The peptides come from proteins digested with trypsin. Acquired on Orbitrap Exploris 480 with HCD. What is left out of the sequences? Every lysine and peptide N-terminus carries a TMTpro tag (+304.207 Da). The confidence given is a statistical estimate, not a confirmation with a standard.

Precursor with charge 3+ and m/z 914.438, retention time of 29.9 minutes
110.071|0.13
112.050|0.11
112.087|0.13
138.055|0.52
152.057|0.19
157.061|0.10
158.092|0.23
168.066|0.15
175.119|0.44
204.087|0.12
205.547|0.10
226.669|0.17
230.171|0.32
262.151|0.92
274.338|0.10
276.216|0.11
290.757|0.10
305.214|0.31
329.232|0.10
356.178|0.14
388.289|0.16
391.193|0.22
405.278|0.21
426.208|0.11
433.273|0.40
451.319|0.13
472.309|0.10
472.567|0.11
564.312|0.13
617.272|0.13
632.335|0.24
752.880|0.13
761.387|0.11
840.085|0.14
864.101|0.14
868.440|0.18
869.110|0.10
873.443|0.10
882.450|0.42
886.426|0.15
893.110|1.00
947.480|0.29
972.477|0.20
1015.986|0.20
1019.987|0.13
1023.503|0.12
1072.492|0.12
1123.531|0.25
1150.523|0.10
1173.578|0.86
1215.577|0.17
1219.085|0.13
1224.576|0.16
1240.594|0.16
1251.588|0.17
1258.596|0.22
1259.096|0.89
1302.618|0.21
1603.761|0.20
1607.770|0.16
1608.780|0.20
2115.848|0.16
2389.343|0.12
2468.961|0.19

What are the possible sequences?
{"QMM(+15.99)SATAQNREPESVEQLESR": "secure"}

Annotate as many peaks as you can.
- imm(R-NH3), 112.087
- y1-NH3, 158.092
- y1, 175.119
- y2, 262.151
- tag ion, 305.214
- y3, 391.193
- a1, 405.278
- b1, 433.273
- b2, 564.312
- y5, 632.335
- y6, 761.387
- y15 2+, 886.426
- precursor-CH4SO 3+, 893.110
- y8, 947.480
- y17 2+, 972.477
- y18 2+, 1015.986
- b7-H2O, 1023.503
- y10, 1173.578
- b19 2+, 1240.594
- y11, 1302.618

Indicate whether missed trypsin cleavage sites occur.
Yes: after R10 (1 in all).

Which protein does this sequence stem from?
Sorting nexin-8 (SNX8, Q9Y5X2), residues 355 to 375.

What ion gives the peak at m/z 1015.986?
What appears at m/z 1015.986 is y18 2+, namely the last 18 residues (SATAQNREPESVEQLESR), charge 2+.